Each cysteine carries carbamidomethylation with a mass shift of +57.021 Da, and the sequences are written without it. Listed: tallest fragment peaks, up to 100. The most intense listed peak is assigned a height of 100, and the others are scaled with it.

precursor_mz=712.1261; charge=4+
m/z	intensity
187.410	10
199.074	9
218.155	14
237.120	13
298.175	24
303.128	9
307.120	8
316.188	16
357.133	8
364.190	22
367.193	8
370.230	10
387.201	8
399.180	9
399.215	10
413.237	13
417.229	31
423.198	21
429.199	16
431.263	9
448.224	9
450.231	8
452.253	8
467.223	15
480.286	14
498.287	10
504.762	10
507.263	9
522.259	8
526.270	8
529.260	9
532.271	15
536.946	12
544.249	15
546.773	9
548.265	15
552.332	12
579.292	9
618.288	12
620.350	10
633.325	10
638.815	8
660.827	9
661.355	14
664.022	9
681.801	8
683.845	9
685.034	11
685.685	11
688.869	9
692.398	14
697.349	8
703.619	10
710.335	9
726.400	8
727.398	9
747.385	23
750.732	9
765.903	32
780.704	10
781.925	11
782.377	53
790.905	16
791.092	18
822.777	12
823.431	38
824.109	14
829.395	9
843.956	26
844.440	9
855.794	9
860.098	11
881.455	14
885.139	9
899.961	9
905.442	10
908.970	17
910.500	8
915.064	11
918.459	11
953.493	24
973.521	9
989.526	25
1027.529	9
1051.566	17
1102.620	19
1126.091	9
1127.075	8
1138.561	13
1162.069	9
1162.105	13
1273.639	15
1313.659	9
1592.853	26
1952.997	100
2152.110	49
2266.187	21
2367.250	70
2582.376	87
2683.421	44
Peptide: YTLTTLTVHEGVPGHHLQLSLSNEAK
Match probability: 0.90
PTMs: none
Chemical formula: C126H201N35O40
Bond coverage: 12 of 25
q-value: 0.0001
Taxon: Caulobacter vibrioides
Observed mass: 2844.475 Da
Peak labels:
y5: 548.27
y6: 661.36
y9: 989.53
y10: 1102.62
y11²⁺: 620.35
y12²⁺: 688.87
y14²⁺: 765.90
y16²⁺: 843.96
y18: 1953.00
y21: 2266.19
y22: 2367.25
y23³⁺: 823.43
y8-NH3: 844.44
y17-NH3²⁺: 899.96
a2: 237.12
internal-TLT-H2O: 298.18
internal-TLT: 316.19
internal-VHEG: 423.20
internal-PGHH: 429.20
internal-TVHE: 467.22

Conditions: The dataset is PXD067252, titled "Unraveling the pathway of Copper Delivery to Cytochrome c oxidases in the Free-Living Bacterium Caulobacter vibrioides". The sample under study is from Caulobacter vibrioides NA1000. Conditions of this sample: strain: NA1000; material: whole cells. Protease for the digest: trypsin. Spectrometer: timsTOF Pro.